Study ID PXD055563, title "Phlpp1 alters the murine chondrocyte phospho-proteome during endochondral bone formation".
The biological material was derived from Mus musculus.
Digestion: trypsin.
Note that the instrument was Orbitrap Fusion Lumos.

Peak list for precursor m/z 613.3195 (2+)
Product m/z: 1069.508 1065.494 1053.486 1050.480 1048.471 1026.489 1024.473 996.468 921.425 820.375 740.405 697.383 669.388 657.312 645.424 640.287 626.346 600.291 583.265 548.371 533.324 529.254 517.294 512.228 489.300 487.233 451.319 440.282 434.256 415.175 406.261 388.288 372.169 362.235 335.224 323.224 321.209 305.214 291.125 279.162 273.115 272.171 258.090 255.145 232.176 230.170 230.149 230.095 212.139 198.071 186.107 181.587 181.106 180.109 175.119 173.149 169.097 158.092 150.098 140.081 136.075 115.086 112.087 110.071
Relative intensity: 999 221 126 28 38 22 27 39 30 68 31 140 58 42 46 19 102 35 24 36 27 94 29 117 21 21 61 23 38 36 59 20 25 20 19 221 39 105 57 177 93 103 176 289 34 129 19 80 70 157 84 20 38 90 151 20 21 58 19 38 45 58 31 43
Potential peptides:
1. [TMTpro]-TYGAPC[Carbamidomethyl]PR	firm
Calculated monoisotopic mass: 1224.6246 Da; Cleavages seen: 6 of 7; From protein: 182 kDa tankyrase-1-binding protein (Tnks1bp1, P58871); Position in protein: 201-208; Observed mass: 1224.624 Da; Order not fixed by the main ion series: P5-C6
Assignments:
112.09  R-NH3 immonium
136.08  Y immonium
158.09  y1-NH3
175.12  y1
255.15  y2-NH3
272.17  y2
305.21  cleaved tag
406.26  b1
415.18  y3-NH3
512.23  y4-NH3
529.25  y4
583.27  y5-NH3
600.29  y5
626.35  b3
640.29  y6-NH3
657.31  y6
669.39  a4
697.38  b4
820.38  y7